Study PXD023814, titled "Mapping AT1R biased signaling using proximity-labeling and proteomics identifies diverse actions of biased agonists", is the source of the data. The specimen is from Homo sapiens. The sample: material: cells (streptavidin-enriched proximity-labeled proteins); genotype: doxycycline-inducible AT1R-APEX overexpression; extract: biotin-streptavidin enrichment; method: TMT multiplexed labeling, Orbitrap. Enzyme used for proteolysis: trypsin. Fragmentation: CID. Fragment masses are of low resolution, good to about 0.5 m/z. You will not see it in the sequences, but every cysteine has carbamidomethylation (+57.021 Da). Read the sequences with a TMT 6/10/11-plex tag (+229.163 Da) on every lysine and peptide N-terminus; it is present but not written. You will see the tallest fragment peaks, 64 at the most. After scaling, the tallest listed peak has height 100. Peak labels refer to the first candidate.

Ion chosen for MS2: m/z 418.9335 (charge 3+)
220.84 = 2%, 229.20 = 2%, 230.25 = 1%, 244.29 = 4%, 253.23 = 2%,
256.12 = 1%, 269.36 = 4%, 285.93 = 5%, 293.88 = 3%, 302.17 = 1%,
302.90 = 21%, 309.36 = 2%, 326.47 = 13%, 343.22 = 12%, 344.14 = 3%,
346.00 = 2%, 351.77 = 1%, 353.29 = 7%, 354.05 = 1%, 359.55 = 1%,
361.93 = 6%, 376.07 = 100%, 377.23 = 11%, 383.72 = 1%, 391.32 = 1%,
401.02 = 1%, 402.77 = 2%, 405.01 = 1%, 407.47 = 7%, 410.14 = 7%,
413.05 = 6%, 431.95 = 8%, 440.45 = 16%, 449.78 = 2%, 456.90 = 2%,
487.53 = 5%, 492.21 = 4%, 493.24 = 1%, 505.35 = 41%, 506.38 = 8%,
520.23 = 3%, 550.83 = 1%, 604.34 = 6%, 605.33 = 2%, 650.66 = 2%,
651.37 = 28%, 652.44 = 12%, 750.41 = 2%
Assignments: 505.35 [y2 +EK], 253.23 [y2(2+)], 604.34 [y3 +V], 302.90 [y3(2+)], 456.90 [y6(2+) +PPN], 343.22 [b1 +I], 651.37 [b4 +PPN], 326.47 [b4(2+)], 750.41 [b5 +V], 440.45 [b6(2+) +E], 376.07 [b5(2+) or y1], 506.38 [y2+i], 605.33 [y3+i], 652.44 [b4+i]
Peptide: IPPNVEK (almost certain)
Modifications: only the fixed ones | Molecular formula: C52[13C]8H101N11[15N]2O15 | Calculated monoisotopic mass: 1253.7749 Da | Precursor mass error: +3.0 ppm | Intensity explained: 70% | Bonds covered: 4 of 6 | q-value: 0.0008 | Protein: Acetyl-CoA carboxylase 1 (ACACA, Q13085) | Position in protein: 910-916 | Precursor neutral mass: 1253.779 Da | Residues the ladder does not order: P2-N4